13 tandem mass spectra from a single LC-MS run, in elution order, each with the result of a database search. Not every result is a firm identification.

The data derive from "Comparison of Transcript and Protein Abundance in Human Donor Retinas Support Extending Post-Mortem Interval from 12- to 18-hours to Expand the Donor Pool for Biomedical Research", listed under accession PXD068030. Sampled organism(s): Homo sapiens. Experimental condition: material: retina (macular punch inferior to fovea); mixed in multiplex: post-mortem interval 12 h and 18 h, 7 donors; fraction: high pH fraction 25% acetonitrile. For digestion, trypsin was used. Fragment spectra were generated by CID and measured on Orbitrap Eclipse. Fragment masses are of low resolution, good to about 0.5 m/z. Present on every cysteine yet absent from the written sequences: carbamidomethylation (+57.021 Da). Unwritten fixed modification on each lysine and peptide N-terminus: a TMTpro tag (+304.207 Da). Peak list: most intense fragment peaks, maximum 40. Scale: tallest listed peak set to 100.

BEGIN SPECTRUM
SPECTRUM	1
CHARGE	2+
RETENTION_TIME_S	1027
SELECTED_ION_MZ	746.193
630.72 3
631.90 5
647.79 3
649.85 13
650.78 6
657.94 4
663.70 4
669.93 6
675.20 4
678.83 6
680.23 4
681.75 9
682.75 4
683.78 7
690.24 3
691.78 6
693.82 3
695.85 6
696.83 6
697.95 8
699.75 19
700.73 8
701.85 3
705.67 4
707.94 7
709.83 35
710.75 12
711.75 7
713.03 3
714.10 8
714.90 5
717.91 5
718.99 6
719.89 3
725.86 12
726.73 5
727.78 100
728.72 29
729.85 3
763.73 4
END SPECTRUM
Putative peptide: no peptide assigned

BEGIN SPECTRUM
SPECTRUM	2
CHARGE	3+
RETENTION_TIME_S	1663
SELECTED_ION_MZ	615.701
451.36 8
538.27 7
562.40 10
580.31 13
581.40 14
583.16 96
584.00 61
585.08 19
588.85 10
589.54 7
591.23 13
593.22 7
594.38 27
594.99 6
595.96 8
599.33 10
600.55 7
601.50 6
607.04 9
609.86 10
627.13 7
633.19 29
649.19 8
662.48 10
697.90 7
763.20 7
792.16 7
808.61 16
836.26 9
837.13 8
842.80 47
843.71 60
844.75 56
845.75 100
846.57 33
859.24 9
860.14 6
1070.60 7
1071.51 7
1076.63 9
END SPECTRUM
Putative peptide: KQEEEAAK
How sure: doubtful
Next best: n/a
Annotation:
562.40	b4++
662.48	b6++
609.86	parent-H2O+++
451.36	y1+
697.90	b7++
627.13	b5++
593.22	y3+

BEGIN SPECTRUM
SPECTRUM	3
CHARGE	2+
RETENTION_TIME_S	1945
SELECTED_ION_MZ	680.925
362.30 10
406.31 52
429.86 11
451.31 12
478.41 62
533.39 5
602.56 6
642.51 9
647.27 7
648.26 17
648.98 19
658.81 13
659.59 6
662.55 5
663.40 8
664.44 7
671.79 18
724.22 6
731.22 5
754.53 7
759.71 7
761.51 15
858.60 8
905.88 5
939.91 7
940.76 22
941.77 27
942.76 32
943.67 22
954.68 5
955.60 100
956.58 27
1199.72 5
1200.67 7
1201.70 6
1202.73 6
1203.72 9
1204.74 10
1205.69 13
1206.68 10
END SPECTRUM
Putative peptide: TPPPGGVK
How sure: fairly confident
Next best: n/a
Annotation:
955.60	y7+
478.41	y7++
406.31	b1+
956.58	y7+ 13C
671.79	parent-H2O++
761.51	y5+
451.31	y1+
429.86	y6++
858.60	y6+
754.53	b5+
533.39	y2-NH3+

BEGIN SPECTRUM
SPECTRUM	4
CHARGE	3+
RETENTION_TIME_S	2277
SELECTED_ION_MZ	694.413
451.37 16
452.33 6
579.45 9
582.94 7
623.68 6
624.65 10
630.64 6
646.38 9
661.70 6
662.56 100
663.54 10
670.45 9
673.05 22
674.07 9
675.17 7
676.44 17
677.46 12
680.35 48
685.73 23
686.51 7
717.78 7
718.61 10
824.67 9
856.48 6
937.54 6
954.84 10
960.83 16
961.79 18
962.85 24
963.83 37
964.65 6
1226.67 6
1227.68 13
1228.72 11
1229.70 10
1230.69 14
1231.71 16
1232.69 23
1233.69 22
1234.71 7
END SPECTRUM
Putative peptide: no peptide assigned

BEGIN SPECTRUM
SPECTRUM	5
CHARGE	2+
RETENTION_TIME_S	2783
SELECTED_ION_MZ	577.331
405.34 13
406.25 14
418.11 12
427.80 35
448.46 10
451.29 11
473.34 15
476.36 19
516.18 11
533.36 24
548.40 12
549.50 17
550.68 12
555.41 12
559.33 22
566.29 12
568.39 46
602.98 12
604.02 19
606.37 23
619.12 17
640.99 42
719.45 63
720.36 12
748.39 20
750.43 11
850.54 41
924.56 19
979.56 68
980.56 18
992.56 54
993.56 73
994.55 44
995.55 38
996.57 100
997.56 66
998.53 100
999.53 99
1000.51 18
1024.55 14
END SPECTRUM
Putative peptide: TEALPYR
How sure: fairly confident
Next best: n/a
Annotation:
979.56	b6+
719.45	b4+
568.39	parent-H2O++
606.37	b3+
748.39	y6+
980.56	b6+ 13C
406.25	b1+
548.40	y4+
720.36	b4+ 13C

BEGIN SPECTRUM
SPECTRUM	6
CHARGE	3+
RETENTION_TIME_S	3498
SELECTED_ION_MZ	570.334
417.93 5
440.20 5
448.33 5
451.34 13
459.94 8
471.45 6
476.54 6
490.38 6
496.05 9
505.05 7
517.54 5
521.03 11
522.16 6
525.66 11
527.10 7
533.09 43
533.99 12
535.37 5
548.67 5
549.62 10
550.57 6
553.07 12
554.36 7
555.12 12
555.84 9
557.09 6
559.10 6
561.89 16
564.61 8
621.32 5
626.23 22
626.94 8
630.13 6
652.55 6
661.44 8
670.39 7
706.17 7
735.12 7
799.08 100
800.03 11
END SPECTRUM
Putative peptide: no reliable match

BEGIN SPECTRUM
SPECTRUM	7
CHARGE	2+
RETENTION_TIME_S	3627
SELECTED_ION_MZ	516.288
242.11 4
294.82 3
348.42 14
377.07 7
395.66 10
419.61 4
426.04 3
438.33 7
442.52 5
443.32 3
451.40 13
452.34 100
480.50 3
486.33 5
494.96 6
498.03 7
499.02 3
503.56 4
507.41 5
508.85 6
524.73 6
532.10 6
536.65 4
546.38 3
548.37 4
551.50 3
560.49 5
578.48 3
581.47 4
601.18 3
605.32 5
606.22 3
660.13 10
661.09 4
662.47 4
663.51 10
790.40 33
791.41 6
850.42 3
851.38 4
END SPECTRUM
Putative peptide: none found

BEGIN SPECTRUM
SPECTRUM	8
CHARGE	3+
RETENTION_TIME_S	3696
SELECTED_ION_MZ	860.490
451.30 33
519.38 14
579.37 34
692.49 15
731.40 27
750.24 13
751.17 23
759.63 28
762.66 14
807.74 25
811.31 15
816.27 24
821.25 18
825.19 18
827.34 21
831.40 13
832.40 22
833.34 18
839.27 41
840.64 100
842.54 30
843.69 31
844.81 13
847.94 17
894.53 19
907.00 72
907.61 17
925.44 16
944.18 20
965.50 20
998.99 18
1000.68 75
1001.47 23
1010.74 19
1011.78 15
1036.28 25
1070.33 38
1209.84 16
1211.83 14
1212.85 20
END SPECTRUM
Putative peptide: no confident match

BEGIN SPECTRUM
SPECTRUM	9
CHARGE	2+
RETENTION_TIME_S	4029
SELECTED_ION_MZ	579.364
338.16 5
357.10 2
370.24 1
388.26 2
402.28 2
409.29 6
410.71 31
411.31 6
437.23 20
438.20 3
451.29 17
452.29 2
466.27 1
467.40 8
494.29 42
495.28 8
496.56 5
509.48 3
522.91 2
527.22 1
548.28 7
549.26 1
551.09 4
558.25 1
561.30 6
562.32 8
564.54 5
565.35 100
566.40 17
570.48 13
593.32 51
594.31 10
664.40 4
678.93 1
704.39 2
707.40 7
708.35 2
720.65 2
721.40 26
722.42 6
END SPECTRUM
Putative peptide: unidentified

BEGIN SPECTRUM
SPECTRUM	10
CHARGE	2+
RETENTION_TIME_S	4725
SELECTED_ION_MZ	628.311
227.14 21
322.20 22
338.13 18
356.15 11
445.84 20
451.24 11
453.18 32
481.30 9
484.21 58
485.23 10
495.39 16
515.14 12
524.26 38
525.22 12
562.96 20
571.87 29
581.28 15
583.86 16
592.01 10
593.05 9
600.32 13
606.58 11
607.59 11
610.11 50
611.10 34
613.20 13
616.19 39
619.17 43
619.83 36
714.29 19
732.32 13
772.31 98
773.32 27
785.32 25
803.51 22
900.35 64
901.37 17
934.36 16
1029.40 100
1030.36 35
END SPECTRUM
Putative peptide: not identified

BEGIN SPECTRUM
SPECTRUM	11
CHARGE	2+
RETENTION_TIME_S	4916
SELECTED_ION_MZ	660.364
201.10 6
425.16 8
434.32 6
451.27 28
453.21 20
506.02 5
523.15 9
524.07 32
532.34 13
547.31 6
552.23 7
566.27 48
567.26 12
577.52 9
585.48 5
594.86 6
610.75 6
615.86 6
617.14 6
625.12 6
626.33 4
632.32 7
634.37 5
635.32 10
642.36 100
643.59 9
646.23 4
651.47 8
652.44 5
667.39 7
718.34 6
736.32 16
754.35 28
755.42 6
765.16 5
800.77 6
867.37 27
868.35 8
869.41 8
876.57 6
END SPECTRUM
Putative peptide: not identified

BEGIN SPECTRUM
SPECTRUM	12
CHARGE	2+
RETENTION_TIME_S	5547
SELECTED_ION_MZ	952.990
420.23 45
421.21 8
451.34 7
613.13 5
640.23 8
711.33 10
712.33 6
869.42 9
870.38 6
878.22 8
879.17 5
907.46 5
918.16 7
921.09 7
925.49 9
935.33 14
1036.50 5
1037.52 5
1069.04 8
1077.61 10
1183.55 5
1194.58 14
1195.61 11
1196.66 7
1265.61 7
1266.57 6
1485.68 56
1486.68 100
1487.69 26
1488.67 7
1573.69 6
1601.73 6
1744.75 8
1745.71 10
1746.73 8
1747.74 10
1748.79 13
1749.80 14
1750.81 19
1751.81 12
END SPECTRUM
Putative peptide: none found

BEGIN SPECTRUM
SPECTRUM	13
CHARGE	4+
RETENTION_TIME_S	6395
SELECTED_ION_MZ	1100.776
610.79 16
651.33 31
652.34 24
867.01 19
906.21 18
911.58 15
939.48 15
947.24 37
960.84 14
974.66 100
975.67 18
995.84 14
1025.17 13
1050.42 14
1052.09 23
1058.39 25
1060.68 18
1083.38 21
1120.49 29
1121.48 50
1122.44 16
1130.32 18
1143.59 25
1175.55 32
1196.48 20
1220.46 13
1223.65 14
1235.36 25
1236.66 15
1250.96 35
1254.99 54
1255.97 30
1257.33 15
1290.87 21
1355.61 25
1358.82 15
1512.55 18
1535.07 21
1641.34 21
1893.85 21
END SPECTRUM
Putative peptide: none found